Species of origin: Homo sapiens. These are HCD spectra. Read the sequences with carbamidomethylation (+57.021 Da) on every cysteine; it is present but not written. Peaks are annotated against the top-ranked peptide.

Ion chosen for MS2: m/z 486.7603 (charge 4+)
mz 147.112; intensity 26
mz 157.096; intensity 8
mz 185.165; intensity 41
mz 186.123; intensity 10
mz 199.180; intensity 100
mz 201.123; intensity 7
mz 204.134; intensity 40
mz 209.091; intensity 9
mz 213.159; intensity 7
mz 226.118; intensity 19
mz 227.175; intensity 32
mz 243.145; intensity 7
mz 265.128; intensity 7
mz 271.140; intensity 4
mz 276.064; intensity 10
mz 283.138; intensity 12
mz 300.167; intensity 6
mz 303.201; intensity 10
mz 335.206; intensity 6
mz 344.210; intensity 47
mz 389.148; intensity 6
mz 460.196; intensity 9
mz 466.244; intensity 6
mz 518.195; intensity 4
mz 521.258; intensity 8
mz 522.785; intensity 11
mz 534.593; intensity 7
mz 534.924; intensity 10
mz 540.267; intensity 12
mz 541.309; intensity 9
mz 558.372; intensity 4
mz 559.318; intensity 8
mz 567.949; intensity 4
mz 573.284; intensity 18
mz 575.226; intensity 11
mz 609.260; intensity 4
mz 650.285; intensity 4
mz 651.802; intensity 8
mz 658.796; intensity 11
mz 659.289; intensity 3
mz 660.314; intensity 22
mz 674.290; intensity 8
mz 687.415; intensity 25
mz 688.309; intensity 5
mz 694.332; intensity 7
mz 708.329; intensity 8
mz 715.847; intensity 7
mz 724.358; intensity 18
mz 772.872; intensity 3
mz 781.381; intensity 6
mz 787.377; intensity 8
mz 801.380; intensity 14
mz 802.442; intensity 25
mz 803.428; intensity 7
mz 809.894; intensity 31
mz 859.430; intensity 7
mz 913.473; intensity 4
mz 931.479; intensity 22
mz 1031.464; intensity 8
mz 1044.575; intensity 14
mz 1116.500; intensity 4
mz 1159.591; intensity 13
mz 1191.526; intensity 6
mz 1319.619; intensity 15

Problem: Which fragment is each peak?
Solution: 147.112 -> y1 +K, 204.134 -> y2 +G, 303.201 -> y3 +V, 558.372 -> y5 +RV, 687.415 -> y6 +E, 344.210 -> y6 2+, 802.442 -> y7 +D, 931.479 -> y8 +E, 466.244 -> y8 2+, 1044.575 -> y9 +L, 522.785 -> y9 2+, 1159.591 -> y10 +D, 1319.619 -> y11 +C, 660.314 -> y11 2+, 724.358 -> y12 2+ +K, 781.381 -> y13 2+ +N, 521.258 -> y13 3+, 809.894 -> y14 2+ +G, 540.267 -> y14 3+, 859.430 -> y15 2+ +V, 573.284 -> y15 3+, 227.175 -> b2 +IL, 186.123 -> y2-H2O, 335.206 -> y6-H2O 2+, 913.473 -> y8-H2O, 651.802 -> y11-NH3 2+, 715.847 -> y12-NH3 2+, 772.872 -> y13-NH3 2+, 801.380 -> y14-NH3 2+, 199.180 -> a2, 157.096 -> internal-VG, 185.165 -> internal-LV-CO, 213.159 -> internal-LV, 243.145 -> internal-NK, 271.140 -> internal-VGN, 276.064 -> internal-CD, 300.167 -> internal-GNK, 389.148 -> internal-CDL, 460.196 -> internal-GNKC

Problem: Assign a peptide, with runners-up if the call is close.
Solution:
- ILVGNKCDLEDERVVGK: 99%

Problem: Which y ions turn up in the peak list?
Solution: y1, y2, y3, y5, y6, y7, y8, y9, y10, y11, y12, y13, y14 and y15.

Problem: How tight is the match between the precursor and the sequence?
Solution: The computed m/z is 486.7609; the error is therefore -1.3 ppm.

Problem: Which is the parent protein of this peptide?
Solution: Ras-related protein Rap-1A (RAP1A, P62834), residues 112 to 128; it is shared, with other genes numbering 2.

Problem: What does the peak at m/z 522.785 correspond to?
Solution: Ion y9 2+ is the peak at m/z 522.785: the last 9 residues (LEDERVVGK), charge 2+.